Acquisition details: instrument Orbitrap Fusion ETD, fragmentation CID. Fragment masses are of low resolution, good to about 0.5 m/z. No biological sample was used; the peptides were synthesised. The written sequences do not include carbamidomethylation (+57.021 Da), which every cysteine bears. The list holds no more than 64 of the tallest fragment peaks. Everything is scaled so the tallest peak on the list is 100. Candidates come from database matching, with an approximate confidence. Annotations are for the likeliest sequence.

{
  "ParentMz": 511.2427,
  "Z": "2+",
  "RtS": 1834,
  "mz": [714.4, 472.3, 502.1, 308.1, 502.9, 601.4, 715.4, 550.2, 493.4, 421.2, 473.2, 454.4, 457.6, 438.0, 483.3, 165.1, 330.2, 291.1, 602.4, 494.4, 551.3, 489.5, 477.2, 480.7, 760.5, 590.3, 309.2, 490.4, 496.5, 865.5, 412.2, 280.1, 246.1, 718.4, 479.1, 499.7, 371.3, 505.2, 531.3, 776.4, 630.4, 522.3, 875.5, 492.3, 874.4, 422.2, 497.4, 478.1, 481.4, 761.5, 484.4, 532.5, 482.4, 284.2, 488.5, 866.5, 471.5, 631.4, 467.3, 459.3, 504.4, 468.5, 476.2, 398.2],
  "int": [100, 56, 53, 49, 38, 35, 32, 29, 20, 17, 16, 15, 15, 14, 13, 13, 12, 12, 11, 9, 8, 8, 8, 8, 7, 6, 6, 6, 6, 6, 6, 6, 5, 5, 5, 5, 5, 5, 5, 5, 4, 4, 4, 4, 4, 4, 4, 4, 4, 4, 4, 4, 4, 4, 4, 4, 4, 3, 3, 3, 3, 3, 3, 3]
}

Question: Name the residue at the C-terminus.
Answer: Arginine, R.

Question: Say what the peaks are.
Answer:
y2: 246.1
y4: 472.3
y5: 601.4
y6: 714.4
y7: 874.4
y7++: 438.0
b2: 308.1
b3: 421.2
b4: 550.2
b6: 776.4
y4-H2O: 454.4
b2-NH3: 291.1
a2: 280.1
a4: 522.3
parent-H2O++: 502.1
b3 iso1: 422.2
y4 iso1: 473.2
b4 iso1: 551.3
y5 iso1: 602.4
y6 iso1: 715.4

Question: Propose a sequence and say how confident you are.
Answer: FCLEPEAR
ID confidence: 99%

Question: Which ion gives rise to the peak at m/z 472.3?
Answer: m/z 472.3: y4, the last 4 residues (PEAR), charge 1+.

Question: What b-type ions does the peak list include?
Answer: b2, b3, b4 and b6.